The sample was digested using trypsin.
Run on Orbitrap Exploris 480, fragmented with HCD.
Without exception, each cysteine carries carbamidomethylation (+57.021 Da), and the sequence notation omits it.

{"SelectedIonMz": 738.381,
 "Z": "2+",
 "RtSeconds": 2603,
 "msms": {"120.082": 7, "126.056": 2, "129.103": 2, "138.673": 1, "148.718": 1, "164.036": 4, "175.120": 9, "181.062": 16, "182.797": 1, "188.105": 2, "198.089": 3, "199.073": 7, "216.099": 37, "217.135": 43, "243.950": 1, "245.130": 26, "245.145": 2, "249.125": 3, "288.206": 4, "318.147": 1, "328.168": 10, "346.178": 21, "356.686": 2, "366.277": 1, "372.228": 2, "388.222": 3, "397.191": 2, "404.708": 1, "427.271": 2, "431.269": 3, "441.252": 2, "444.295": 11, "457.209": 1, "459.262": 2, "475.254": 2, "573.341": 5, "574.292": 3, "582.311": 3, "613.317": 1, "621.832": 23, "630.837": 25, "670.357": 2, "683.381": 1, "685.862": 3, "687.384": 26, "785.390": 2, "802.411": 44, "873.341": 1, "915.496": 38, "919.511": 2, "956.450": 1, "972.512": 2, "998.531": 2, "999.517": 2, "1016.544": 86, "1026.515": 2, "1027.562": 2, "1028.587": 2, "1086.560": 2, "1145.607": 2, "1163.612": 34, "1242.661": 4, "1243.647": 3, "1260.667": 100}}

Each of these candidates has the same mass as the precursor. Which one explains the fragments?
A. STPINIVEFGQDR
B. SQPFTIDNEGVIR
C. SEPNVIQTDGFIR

Answer: B (SQPFTIDNEGVIR). Matching the b and y ions to the spectrum gives 1 for A, 13 for B and 3 for C.

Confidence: 0.99
What each peak is: immonium F at 120.082; y1 at 175.120; a2 at 188.105; b2-H2O at 198.089; b2-NH3 at 199.073; b2 at 216.099; int PF-CO at 217.135; int PF at 245.130; int FT at 249.125; y2 at 288.206; int PFT-H2O at 328.168; int PFT at 346.178; y4-NH3 at 427.271; y4 at 444.295; int PFTI at 459.262; y5 at 573.341; int PFTID at 574.292; y10++ at 582.311; y11-H2O++ at 621.832; y11++ at 630.837; y6-NH3 at 670.357; y12-H2O++ at 685.862; y6 at 687.384; y7-NH3 at 785.390; y7 at 802.411; y8 at 915.496; y9-H2O at 998.531; y9-NH3 at 999.517; y9 at 1016.544; y10-H2O at 1145.607; y10 at 1163.612; y11-H2O at 1242.661; y11-NH3 at 1243.647; y11 at 1260.667